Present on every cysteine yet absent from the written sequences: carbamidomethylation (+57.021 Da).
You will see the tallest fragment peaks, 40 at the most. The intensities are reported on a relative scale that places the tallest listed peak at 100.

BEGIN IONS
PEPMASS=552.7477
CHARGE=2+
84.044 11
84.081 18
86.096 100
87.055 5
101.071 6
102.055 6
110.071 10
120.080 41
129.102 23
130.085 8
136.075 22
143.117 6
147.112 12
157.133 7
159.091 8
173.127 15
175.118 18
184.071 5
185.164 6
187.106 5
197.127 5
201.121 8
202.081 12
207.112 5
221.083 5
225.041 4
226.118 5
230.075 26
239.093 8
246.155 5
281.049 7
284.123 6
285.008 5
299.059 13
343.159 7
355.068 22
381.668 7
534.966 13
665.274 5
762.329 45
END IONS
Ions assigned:
175.118: y1
665.274: y5
762.329: y6
381.668: y6++
230.075: b2
343.159: b3
87.055: a1
202.081: a2
86.096: Imm-L/I
159.091: Imm-W
Sequence: NDIPGWCSR - 95%
Molecular formula: C46H69N15O15S
Bonds covered: 4 of 8
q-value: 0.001
Protein match: tRNA 2-thiouridine synthesizing protein A (CDV28_11756, A0A521G1B9)
Position in protein: 55-63
Measured neutral mass: 1103.481 Da

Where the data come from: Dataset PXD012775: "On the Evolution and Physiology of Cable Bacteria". The sample under study is from Candidatus Electronema. Conditions of this sample: material: freshwater sediment enrichment lysate. Proteins were digested with trypsin. Mass spectrometer: Q Exactive. The software merged each recognised isotope cluster into one peak at charge 1.